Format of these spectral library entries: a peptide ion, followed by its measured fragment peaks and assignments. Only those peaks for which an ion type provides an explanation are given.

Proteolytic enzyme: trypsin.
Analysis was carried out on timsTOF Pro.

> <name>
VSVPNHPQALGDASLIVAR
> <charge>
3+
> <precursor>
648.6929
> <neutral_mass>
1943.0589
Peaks
> 268.166 , 1 b3-H2O
> 345.223 , 3 y3
> 349.165 , 1 int(PNH)
> 458.309 , 5 y4
> 553.637 , 2 y16+++
> 571.392 , 5 y5
> 574.273 , 1 int(PNHPQ)
> 645.307 , 2 int(PNHPQA)
> 658.423 , 9 y6
> 724.405 , 5 y14++
> 729.462 , 6 y7
> 844.486 , 2 y8
> 859.441 , 1 b8
> 901.510 , 13 y9
> 930.480 , 6 b9
> 1014.589 , 1 y10
> 1085.634 , 1 y11
> 1215.614 , 5 b12
> 1310.743 , 6 y13
> 1355.676 , 2 b14-H2O
> 1486.755 , 3 b15
> 1561.845 , 4 y15
> 1640.875 , 7 y16-H2O
> 1658.898 , 100 y16
> 1757.971 , 27 y17
> 1827.985 , 4 y18-NH3
> 1844.999 , 31 y18
> 1944.068 , 12 precursor
$$$$
Reliability: very high, 99%

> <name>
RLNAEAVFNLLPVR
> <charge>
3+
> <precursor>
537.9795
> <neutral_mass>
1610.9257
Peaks
> 270.187 , 10 b2
> 274.182 , 12 y2
> 354.215 , 14 y3-NH3
> 371.238 , 80 y3
> 455.273 , 29 b4
> 484.322 , 44 y4
> 556.317 , 23 a5
> 567.287 , 18 b5-NH3
> 584.311 , 100 b5
> 597.409 , 37 y5
> 627.356 , 80 a6
> 637.345 , 12 b6-H2O
> 655.345 , 100 b6
> 694.421 , 12 y6-NH3
> 711.446 , 47 y6
> 858.516 , 79 y7
> 873.493 , 9 a8
> 901.482 , 6 b8
> 987.536 , 48 a9
> 1015.528 , 12 b9
$$$$
Reliability: very high, 99%

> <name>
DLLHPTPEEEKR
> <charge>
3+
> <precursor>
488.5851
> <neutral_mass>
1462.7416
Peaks
> 432.254 , 28 y3
> 444.721 , 25 y7++
> 479.257 , 54 b4
> 543.284 , 20 y4-H2O
> 561.298 , 47 y4
> 561.777 , 33 y9++
> 672.332 , 31 y5-H2O
> 690.339 , 88 y5
> 787.390 , 100 y6
> 985.488 , 92 y8
$$$$
Reliability: very high, 99%